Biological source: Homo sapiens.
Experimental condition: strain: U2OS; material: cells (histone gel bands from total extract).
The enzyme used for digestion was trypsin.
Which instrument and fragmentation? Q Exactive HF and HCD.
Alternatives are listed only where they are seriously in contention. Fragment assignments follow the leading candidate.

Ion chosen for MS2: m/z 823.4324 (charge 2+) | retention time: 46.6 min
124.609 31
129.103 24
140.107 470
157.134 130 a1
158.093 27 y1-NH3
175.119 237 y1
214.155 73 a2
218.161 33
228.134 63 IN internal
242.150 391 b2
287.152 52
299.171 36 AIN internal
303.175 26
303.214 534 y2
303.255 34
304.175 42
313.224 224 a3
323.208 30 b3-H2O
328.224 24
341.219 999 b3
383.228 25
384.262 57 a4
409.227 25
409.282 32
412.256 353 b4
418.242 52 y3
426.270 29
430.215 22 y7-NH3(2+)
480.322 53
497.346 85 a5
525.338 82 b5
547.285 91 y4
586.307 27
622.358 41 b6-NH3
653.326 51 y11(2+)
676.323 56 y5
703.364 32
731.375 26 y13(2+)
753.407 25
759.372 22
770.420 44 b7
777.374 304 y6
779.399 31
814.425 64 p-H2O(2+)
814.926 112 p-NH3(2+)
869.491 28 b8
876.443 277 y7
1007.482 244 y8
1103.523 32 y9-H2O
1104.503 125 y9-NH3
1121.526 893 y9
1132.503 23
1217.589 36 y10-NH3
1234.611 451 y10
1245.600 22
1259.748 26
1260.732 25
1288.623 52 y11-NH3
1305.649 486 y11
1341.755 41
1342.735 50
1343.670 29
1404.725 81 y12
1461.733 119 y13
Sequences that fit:
  K(prop)GVAINMVTEEDKR - strong
Modified residues: propionylation on K1
Bonds covered: 13 of 13
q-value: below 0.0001
Protein match: Eukaryotic initiation factor 4A-I (EIF4A1, P60842)
Position in protein: 369-382
Order taken from the database: none